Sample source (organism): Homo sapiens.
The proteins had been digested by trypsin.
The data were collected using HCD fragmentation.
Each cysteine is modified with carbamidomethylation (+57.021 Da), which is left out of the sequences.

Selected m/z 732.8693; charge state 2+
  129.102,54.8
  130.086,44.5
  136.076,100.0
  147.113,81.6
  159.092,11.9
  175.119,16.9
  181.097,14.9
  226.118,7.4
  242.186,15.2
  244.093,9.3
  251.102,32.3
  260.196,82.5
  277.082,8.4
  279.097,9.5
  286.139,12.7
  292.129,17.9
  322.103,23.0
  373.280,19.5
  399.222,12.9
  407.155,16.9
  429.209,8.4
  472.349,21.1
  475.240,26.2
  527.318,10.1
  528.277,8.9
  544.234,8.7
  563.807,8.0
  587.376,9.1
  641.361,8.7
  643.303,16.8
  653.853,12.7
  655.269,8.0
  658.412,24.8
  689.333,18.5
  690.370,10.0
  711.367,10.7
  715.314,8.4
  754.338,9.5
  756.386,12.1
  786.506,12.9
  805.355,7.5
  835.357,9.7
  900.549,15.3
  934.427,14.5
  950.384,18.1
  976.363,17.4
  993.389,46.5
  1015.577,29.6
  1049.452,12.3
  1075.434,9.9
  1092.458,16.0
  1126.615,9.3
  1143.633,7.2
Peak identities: y1 (147.113), y2 (260.196), y3 (373.280), y4 (472.349), y5 (587.376), y6 (658.412), y7 (786.506), y8 (900.549), y9 (1015.577), y10 (1143.633), y11^2+ (653.853), b2 (322.103), b8 (993.389), b9 (1092.458), y1-H2O (129.102), y1-NH3 (130.086), y2-H2O (242.186), y10-NH3 (1126.615), y10-NH3^2+ (563.807), b8-NH3 (976.363), b9-NH3 (1075.434), int(QD) (244.093), int(ADV) (286.139), int(YQ) (292.129), int(ADVI) (399.222), int(YQD) (407.155), int(DNKA) (429.209), imm(Y) (136.076)
Top hit: [Carbamyl]-DYQDNKADVILK
Confidence in the match: 99%
Alternative assignments: none
Modified residues: carbamylation on the N-terminus
Formula: C63H101N17O23
Explained intensity: 70%
Backbone bonds with an ion: 11 of 11
Observed mass: 1463.724 Da
Order taken from the database: none